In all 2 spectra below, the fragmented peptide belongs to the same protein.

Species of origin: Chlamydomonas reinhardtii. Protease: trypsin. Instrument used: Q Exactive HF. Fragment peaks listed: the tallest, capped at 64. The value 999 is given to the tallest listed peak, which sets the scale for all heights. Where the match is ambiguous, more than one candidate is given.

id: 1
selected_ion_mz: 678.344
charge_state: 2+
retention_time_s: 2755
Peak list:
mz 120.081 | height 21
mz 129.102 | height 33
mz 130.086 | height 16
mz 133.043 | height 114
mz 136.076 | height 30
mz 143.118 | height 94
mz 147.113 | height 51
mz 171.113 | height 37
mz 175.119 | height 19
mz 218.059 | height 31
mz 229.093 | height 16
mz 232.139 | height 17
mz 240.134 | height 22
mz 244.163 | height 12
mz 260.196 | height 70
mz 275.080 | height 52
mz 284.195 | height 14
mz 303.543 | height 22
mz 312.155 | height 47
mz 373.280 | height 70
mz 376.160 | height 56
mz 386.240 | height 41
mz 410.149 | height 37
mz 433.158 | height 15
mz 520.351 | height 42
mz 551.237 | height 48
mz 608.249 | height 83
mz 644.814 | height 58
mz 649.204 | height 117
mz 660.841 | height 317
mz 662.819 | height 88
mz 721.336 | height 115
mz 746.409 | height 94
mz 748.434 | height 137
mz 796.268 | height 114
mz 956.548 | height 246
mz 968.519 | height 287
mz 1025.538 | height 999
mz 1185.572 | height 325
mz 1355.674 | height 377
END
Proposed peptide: GLC(+57.02)GGYNNFIIK 0.99
Fragment assignments: 147.113 is y1 +K, 260.196 is y2 +I, 373.280 is y3 +I, 520.351 is y4 +F, 748.434 is y6 +NN, 968.519 is y8 +GY, 1025.538 is y9 +G, 1185.572 is y10 +C(+57.02), 171.113 is b2 +GL, 608.249 is b6, 129.102 is y1-H2O, 130.086 is y1-NH3, 143.118 is a2, 1355.674 is p, 218.059 is int(C(+57.02)G), 229.093 is int(NN), 275.080 is int(C(+57.02)GG), 376.160 is int(NNF), 120.081 is imm. F, 133.043 is imm. C(cam), 136.076 is imm. Y

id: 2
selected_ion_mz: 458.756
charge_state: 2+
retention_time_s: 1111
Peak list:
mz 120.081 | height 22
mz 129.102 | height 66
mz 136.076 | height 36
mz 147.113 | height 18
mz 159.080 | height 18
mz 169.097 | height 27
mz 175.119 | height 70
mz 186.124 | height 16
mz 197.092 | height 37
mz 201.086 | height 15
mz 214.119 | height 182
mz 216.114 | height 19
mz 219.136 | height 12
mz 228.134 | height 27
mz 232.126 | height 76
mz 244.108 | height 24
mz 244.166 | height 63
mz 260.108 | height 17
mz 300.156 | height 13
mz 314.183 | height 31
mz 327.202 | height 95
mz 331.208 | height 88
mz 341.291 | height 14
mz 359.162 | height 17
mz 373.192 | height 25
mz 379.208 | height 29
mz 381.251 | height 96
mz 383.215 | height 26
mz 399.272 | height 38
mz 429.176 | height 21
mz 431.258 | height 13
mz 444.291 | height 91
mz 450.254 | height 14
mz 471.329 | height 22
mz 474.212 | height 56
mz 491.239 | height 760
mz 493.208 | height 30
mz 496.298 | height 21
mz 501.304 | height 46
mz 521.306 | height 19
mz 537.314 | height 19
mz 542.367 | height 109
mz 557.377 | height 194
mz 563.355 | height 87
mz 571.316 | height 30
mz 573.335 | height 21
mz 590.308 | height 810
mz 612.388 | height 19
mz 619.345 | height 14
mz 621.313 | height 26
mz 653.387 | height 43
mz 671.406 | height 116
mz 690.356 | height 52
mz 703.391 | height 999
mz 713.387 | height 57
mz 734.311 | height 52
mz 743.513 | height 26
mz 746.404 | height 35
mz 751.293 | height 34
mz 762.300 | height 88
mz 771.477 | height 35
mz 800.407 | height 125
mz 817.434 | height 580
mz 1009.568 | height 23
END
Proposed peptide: VNLVC(+57.02)VGR 0.99
Fragment assignments: 175.119 is y1 +R, 331.208 is y3 +VG, 491.239 is y4 +C(+57.02), 590.308 is y5 +V, 703.391 is y6 +L, 817.434 is y7 +N, 214.119 is b2 +VN, 327.202 is b3 +L, 314.183 is y3-NH3, 474.212 is y4-NH3, 800.407 is y7-NH3, 197.092 is b2-NH3, 186.124 is a2, 228.134 is int(NL), 260.108 is int(VC(+57.02)), 373.192 is int(LVC(+57.02))

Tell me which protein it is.
ATP synthase gamma chain, chloroplastic (ATPC, P12113).

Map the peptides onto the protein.
GLCGGYNNFIIK (121-132), VNLVCVGR (148-155).

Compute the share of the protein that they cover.
Coverage = 20/358 residues = 6%.